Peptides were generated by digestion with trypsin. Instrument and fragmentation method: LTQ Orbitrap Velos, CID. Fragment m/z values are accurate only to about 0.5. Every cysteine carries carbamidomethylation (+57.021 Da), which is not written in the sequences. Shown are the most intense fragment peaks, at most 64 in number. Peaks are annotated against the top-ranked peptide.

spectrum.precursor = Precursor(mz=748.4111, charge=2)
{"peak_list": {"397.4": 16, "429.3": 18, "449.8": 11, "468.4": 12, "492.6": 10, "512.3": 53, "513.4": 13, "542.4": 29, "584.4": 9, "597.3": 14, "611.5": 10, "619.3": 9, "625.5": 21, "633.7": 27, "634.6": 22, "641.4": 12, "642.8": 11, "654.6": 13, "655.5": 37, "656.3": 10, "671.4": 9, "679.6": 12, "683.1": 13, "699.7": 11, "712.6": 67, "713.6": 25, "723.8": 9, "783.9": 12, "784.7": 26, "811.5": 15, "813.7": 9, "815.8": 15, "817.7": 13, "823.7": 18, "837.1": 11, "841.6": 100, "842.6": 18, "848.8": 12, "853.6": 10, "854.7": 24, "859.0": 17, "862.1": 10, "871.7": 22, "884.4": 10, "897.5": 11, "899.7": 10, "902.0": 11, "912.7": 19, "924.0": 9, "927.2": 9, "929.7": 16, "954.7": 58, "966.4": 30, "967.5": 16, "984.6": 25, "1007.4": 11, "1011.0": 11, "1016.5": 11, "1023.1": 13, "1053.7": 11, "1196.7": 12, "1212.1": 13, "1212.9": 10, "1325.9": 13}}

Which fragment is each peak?
397.4 (y3), 512.3 (y4), 625.5 (y5), 712.6 (y6), 841.6 (y7), 954.7 (y8), 1196.7 (y10), 1325.9 (y11), 429.3 (b4), 542.4 (b5), 655.5 (b6), 784.7 (b7), 984.6 (b9), 853.6 (b8-H2O), 513.4 (y4 iso1), 656.3 (b6 iso1), 713.6 (y6 iso1), 842.6 (y7 iso1)

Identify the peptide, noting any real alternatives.
1. AVEELLESLDLEK(+8) 99%

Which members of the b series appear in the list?
b4, b5, b6, b7 and b9.

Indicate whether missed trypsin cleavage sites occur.
No site was missed.

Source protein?
Unconventional myosin-XVIIIa (Myo18a, Q9JMH9), residues 1144 to 1156.

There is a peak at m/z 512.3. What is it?
The m/z 512.3 peak is y4, meaning the last 4 residues (DLEK), charge 1+.